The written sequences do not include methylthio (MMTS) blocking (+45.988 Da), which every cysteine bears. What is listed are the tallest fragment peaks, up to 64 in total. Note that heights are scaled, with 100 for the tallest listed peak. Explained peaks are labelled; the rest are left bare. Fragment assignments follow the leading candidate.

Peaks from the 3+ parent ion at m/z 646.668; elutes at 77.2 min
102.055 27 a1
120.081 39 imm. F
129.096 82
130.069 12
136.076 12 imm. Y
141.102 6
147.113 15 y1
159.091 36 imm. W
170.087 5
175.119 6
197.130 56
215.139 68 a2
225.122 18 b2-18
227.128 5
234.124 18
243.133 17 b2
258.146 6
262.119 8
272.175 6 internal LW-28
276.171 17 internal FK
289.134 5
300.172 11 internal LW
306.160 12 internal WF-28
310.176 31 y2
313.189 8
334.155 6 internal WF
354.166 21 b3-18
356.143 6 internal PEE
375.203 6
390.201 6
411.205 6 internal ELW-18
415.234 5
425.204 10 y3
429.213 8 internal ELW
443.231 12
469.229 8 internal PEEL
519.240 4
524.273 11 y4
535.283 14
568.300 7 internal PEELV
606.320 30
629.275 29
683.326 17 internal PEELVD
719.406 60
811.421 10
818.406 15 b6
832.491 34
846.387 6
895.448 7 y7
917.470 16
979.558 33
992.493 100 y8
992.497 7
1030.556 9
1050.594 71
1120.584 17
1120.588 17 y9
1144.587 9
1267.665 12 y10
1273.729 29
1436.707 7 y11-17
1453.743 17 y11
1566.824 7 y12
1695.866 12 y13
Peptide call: EIELWFKPEELVDYK
Confidence: very strong, 99%
Elemental formula: C93H136N18O27
Calculated mass: 1936.9822 Da
Observed mass: 1936.982 Da
Residues whose order the peaks leave open: E1-I2, E9-L11
Likely also present: QIAFILAATSTR (2+), giving y1 175.119, b3 313.189, y5 535.283, y6 606.320, y7 719.406, y8 832.491, y9 979.558, y10 1050.594

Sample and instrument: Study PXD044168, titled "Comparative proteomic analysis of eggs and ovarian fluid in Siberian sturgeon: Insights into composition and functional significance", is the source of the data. Material from Acipenser baerii was analysed. The digest was prepared with trypsin. The mass spectrometer used for acquisition was Orbitrap Exploris 480.